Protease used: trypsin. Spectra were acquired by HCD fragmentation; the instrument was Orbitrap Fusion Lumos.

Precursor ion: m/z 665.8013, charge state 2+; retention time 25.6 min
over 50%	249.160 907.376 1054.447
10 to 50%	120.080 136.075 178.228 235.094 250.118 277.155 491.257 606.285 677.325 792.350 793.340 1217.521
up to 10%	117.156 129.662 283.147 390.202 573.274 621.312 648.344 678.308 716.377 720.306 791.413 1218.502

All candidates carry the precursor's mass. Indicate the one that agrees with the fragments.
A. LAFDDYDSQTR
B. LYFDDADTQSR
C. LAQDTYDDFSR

Answer: B
Matches (b and y ions) = 3 for A, 7 for B and 1 for C.

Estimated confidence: very strong
Marked peaks: y4 491.26, y5 606.29, y6 677.33, y7 792.35, y8 907.38, y9 1054.45, b2 277.16, a2 249.16, Imm-F 120.08, Imm-Y 136.08